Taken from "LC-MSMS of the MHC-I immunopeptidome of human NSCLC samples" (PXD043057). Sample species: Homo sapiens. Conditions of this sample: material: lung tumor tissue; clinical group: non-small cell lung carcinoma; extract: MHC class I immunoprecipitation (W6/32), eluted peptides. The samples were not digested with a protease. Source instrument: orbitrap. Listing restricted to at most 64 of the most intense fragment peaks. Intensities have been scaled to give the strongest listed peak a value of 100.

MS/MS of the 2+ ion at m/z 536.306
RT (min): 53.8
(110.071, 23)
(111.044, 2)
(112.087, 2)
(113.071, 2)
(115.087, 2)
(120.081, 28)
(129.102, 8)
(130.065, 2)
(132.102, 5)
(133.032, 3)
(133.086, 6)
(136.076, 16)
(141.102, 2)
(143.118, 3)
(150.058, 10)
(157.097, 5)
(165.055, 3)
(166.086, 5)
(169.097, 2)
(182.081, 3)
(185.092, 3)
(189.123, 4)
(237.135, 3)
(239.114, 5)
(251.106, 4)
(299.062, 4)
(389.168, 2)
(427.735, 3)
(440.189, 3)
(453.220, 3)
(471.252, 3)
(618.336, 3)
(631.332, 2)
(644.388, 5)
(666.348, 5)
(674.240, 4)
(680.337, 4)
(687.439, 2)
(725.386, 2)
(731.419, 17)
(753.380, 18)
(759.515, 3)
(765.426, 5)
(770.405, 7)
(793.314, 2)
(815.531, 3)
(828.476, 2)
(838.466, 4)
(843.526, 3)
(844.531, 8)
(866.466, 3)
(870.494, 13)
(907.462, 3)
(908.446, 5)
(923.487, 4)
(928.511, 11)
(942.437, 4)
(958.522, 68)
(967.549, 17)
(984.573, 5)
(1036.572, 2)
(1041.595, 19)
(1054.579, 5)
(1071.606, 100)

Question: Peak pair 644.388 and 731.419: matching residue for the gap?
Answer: Measured gap 87.031 versus residue mass 87.032: a match to serine (S).

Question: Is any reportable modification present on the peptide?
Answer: None to report.

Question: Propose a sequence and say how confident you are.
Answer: SPRSWRLGL - 0.99

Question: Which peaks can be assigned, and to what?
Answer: 112.087 immonium R-NH3; 132.102 y1; 157.097 a2; 185.092 b2; 189.123 y2; 644.388 y5; 731.419 y6; 753.380 b6-NH3; 770.405 b6; 866.466 b7-NH3; 870.494 y7-NH3; 923.487 b8-NH3; 967.549 y8-NH3; 984.573 y8; 1071.606 p

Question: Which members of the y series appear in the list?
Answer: y1, y2, y5, y6 and y8.